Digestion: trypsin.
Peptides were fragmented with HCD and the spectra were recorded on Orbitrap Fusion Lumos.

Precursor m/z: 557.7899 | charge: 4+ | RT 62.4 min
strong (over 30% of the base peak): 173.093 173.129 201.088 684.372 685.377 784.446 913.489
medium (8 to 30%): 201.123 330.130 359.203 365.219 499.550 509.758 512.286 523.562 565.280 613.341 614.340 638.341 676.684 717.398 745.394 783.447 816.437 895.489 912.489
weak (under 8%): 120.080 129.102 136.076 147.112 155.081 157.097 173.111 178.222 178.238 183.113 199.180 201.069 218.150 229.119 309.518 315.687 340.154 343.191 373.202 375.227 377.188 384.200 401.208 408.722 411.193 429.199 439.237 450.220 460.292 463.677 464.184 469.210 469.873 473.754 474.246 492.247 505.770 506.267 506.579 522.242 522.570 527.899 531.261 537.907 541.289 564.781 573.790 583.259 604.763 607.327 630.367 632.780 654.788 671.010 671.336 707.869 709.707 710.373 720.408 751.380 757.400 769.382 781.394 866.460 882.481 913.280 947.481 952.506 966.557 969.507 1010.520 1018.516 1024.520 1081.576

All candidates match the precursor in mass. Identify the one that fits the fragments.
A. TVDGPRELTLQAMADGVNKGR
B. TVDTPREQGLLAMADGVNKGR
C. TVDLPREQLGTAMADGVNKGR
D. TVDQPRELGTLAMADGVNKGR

A fits best.

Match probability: 0.90
Peak identities:
  630.367 y6
  315.687 y6 2+
  745.394 y7
  373.202 y7 2+
  816.437 y8
  408.722 y8 2+
  947.481 y9
  474.246 y9 2+
  1018.516 y10
  509.758 y10 2+
  573.790 y11 2+
  638.341 y18 3+
  676.684 y19 3+
  709.707 y20 3+
  201.123 b2
  969.507 b9
  613.341 y6-NH3
  564.781 y11-H2O 2+
  565.280 y11-NH3 2+
  183.113 b2-H2O
  173.129 a2
Likely co-fragmented peptide: AEEVATFFAK/2 at m/z 556.79, with y1 147.112, b2 201.088, y2 218.150, b3 330.130, y3 365.219, b4 429.199, y4 512.286, y6 684.372, y7 783.447, y8 912.489